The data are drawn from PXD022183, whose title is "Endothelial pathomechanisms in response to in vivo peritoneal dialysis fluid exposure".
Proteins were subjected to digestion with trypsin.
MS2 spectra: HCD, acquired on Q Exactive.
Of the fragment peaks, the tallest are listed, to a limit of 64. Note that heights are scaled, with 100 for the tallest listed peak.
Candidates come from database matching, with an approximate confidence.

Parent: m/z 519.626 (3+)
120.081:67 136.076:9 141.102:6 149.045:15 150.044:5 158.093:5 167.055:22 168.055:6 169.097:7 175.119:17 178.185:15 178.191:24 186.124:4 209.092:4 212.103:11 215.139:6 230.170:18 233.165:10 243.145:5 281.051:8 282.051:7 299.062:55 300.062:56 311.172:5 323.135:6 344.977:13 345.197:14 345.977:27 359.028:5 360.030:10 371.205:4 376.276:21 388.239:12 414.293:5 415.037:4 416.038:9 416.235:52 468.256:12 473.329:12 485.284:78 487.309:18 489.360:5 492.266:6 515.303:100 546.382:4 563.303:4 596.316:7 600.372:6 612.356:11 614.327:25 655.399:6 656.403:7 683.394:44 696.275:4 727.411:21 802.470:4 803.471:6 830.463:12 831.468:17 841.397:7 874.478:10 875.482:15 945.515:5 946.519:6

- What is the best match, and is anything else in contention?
  [+229.1629]-DAVPAFIEPNVR
Estimated probability: 99%
Lower-ranked matches: none in contention

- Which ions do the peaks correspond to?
  - F immonium, 120.081
- int(PA-CO), 141.102
- y(1)-NH3, 158.093
- int(PA), 169.097
- y(1), 175.119
- int(PN), 212.103
- cleaved tag, 230.170
- y(4)²⁺, 243.145
- int(PNV), 311.172
- b(1), 345.197
- y(3)-NH3, 371.205
- a(2), 388.239
- b(2), 416.235
- y(4)-NH3, 468.256
- y(4), 485.284
- a(3), 487.309
- b(3), 515.303
- y(5)-H2O, 596.316
- b(4), 612.356
- y(5), 614.327
- a(5), 655.399
- b(5), 683.394
- y(6), 727.411
- a(6), 802.470
- b(6), 830.463
- y(7), 874.478
- y(8), 945.515

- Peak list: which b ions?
  b1, b2, b3, b4, b5 and b6.

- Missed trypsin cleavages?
  No.

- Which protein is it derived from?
  Sideroflexin-4 (SFXN4, Q6P4A7), residues 19 to 30.